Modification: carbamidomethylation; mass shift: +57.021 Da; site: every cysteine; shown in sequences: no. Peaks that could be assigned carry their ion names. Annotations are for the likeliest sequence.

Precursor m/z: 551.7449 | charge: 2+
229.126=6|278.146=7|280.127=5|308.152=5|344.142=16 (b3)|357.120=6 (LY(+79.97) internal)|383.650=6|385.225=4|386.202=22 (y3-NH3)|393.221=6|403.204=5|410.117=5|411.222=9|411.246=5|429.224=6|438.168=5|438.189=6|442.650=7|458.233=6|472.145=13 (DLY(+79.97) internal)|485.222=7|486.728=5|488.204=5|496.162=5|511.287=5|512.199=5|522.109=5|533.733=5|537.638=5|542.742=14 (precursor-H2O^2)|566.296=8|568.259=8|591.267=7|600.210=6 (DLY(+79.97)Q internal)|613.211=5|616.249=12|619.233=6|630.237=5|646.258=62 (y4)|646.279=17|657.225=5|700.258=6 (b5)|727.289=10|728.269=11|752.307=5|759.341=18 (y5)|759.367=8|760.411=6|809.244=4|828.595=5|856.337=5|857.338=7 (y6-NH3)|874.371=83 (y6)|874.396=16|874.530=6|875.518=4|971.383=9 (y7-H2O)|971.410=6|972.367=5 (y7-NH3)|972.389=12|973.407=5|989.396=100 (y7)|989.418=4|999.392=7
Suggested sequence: LDDLY(+79.97)QQK
Confidence in the match: firm, 99%
Modified residues: phosphorylation on Y5
Error: +0.8 ppm
Share of listed intensity explained: 53%
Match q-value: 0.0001
From protein: Kinetochore protein NDC80 homolog (NDC80, O14777)
Species: Homo sapiens
Measured neutral mass: 1101.475 Da
Stretches of unproven order: Q6-K8

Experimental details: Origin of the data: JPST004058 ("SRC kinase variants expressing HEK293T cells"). The biological material was derived from Homo sapiens. Sample details: strain: HEK293T; material: cell lysate; extract: TiO2 phosphopeptide enrichment. Peptides were generated by digestion with trypsin.